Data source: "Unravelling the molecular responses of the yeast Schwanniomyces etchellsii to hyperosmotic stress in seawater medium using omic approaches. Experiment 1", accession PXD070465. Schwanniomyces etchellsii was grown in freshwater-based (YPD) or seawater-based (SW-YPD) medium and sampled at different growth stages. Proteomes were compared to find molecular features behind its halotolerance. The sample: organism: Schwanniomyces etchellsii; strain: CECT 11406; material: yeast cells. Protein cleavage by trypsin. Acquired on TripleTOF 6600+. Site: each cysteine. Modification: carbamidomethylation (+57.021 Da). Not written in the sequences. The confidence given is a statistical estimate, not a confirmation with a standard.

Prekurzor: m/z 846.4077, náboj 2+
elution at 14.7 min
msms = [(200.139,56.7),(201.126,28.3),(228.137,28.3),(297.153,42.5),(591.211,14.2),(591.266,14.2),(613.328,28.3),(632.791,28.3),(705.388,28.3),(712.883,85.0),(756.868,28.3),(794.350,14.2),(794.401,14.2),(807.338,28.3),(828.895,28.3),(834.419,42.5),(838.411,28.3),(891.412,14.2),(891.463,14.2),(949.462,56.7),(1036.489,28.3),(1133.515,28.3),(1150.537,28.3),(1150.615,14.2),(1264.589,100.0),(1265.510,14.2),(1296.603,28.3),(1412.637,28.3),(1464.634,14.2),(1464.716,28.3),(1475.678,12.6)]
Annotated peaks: y7 705.388; y8 +E 834.419; y9 +D 949.462; y10 +S 1036.489; y11 +N 1150.537; y12 +N 1264.589; y12^2 632.791; y14 +SI 1464.716; b2 +NL 228.137; y11-NH3 1133.515; b3-H2O 297.153; b14-H2O 1412.637; a2 200.139; internal LS 201.126
Call: NLSINNSDEGTSVVSR
How sure: 90%
Elemental formula: C67H114N22O29 | Theoretical neutral mass: 1690.8122 Da | Precursor mass error: -6.7 ppm | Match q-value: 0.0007